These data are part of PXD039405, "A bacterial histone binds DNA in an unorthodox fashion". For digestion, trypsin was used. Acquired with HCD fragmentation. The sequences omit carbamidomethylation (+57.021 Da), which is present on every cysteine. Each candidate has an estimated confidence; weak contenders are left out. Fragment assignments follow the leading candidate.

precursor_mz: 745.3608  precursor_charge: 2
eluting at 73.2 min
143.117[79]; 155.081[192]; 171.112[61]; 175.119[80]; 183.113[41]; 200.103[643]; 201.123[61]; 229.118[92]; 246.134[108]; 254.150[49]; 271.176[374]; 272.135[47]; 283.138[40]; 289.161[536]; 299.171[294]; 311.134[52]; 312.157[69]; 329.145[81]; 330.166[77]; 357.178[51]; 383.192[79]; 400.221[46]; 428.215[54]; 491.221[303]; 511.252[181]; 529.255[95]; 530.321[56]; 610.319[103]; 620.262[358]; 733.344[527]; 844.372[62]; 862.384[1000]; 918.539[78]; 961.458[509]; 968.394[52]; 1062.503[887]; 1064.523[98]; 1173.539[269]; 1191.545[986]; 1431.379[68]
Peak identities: 175.119 y(1) +R, 289.161 y(2) +N, 491.221 y(4) +SD, 620.262 y(5) +E, 733.344 y(6) +L, 862.384 y(7) +E, 961.458 y(8) +V, 1062.503 y(9) +T, 1191.545 y(10) +E, 200.103 b(3) +AGA, 299.171 b(4) +V, 428.215 b(5) +E, 529.255 b(6) +T, 272.135 y(2)-NH3, 844.372 y(7)-H2O, 1173.539 y(10)-H2O, 511.252 b(6)-H2O, 610.319 b(7)-H2O, 271.176 a(4), 400.221 a(5), 143.117 internal-AV-CO, 171.112 internal-AV, 183.113 internal-TV-H2O, 201.123 internal-TV, 229.118 internal-VE, 312.157 internal-VET-H2O, 330.166 internal-VET, 357.178 internal-GAVE
Shortlist:
- AGAVETVELESDNR (0.99)
Chemical formula: C60H100N18O26
Backbone bonds with an ion: 10 of 13
Source protein: Multidrug ABC transporter substrate-binding protein (B9G79_10180, A0A1Z3N8X6)
Species: Bdellovibrio bacteriovorus
Observed mass: 1488.707 Da